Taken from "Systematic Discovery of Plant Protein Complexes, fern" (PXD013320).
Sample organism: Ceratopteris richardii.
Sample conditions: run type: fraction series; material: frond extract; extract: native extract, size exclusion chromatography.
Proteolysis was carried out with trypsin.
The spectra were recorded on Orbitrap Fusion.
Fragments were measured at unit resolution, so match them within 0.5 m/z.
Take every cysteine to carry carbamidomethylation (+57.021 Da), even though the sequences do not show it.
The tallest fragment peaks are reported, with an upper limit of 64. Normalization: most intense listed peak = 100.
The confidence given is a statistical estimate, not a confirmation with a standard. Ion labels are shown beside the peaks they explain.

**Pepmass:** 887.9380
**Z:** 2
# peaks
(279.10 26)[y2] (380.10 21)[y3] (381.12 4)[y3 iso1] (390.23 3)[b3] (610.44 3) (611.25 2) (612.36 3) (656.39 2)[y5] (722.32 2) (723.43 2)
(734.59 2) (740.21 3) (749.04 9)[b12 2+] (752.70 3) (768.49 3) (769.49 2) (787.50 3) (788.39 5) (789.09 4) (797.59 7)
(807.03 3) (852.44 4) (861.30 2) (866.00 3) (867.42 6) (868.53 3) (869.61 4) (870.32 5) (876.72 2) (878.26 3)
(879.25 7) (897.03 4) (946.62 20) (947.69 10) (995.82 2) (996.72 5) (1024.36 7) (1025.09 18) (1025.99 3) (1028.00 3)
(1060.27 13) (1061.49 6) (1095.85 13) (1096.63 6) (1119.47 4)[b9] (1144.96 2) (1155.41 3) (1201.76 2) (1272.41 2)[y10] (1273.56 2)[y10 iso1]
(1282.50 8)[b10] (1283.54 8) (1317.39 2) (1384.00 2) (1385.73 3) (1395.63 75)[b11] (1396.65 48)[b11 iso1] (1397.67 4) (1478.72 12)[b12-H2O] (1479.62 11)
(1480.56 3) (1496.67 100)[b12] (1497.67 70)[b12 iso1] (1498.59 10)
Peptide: LYILDYHNSYITPY
Posterior probability: 99%
Other possibilities: -
Modifications: none
Elemental formula: C86H119N17O24
Monoisotopic mass: 1773.8614 Da
Share of listed intensity explained: 61%
Backbone bonds with an ion: 6 of 13
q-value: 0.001
Measured neutral mass: 1773.861 Da
Peptide ends: one end was not made by the enzyme
Residues whose order the peaks leave open: L1-I3, D5-S9, P13-Y14